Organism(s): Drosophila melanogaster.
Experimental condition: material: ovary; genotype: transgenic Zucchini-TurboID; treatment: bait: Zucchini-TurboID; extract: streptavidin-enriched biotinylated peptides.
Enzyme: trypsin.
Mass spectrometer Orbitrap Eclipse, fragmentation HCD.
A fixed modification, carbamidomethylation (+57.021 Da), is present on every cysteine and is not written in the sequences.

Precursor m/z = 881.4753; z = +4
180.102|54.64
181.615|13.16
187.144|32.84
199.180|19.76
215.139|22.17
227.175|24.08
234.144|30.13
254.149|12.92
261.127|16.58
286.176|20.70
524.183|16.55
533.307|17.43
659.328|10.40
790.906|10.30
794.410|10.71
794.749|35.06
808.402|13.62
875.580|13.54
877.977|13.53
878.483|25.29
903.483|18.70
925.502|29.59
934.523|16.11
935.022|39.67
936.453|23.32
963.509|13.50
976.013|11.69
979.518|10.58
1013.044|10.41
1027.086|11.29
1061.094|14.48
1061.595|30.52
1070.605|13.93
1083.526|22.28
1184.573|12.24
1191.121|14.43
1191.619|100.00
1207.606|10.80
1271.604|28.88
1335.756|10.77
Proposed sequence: IIAPPERKYSVWIGGSILASLSTFQQM[Oxidation]WISK - 0.90
Modified residues: oxidation on M27
Elemental formula: C164H256N40O44S
Calculated monoisotopic mass: 3521.8745 Da
Precursor mass error: -0.7 ppm
Share of listed intensity explained: 35%
Observed mass: 3521.872 Da
Peaks accounted for:
- a2, 199.180
- b2, 227.175
- y2, 234.144
- y4, 533.307
- y6, 808.402
- b16^2, 877.977
- b16^2 M+1, 878.483
- b17^2, 934.523
- y7, 936.453
- b20-H2O^2, 1061.094
- b20-NH3^2, 1061.595
- y8, 1083.526
- y9, 1184.573
- y10-CH4SO, 1207.606
- y10, 1271.604